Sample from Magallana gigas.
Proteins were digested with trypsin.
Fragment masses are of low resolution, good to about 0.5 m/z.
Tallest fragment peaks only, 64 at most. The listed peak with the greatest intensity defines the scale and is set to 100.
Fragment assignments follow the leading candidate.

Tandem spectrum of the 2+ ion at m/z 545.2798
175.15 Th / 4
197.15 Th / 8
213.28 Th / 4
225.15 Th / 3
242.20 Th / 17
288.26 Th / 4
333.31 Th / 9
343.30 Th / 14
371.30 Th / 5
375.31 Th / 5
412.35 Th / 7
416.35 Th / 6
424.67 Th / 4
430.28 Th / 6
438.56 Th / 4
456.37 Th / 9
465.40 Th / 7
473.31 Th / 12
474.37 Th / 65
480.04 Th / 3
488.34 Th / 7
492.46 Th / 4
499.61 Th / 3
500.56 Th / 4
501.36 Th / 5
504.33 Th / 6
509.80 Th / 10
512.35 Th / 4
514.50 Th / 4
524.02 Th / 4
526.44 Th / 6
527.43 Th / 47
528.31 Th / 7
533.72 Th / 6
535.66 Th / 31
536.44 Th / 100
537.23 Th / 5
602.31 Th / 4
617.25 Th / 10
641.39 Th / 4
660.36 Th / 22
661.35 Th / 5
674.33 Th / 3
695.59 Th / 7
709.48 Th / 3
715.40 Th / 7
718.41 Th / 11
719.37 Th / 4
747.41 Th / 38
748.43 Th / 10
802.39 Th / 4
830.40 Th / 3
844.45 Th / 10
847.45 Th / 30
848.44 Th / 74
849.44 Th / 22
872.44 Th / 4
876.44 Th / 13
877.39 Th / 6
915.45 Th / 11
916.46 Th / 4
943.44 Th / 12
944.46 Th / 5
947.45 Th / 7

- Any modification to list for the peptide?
  No modifications to list.

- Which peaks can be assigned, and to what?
  y1	175.15
y2	288.26
y3	416.35
y5	660.36
y6	747.41
y7	848.44
y8	947.45
y8^2+	474.37
y9^2+	509.80
b3	242.20
b4	343.30
b5	430.28
b7	674.33
b8	802.39
b9	915.45
y7-H2O	830.40
b5-H2O	412.35
prec-H2O^2+	536.44
y5 isotope	661.35
y6 isotope	748.43
y7 isotope	849.44
b9 isotope	916.46

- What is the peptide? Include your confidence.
  AAVTSDEQIR (firm, 99%)